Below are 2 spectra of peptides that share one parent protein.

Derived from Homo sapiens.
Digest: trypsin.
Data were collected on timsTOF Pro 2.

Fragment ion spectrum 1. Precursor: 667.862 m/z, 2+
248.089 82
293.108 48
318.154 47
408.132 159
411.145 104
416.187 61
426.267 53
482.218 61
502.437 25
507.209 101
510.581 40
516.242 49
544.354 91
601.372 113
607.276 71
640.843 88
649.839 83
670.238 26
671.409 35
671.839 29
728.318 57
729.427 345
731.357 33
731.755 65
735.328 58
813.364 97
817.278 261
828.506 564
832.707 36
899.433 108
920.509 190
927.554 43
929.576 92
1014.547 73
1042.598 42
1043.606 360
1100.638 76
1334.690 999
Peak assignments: y4 at 544.354, y5 at 601.372, y6 at 729.427, y7 at 828.506, y8 at 927.554, y9 at 1042.598, b2 at 293.108, b3 at 408.132, b4 at 507.209, prec at 1334.690
Likeliest peptide: YEDVVQGLQKR - 90%

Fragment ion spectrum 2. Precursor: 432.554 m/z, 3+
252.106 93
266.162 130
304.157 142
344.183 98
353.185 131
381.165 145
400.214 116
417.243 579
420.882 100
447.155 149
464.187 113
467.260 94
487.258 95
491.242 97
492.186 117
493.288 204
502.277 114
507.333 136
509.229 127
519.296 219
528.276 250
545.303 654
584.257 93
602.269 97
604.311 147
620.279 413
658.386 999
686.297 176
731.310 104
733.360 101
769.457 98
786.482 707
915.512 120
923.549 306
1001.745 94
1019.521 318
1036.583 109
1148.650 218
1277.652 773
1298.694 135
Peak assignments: y2 at 304.157, y3 at 417.243, y4 at 545.303, y5 at 658.386, y6 at 786.482, y7 at 923.549, y8^2+ at 519.296, y3-NH3 at 400.214, y4-NH3 at 528.276, y6-NH3 at 769.457, b4-H2O at 492.186, b5-H2O at 620.279, b6-H2O at 733.360, int(HK) at 266.162, int(NHKL) at 493.288
Likeliest peptide: EENHKLQLER - 90%

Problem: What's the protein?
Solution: Periplakin (PPL, O60437).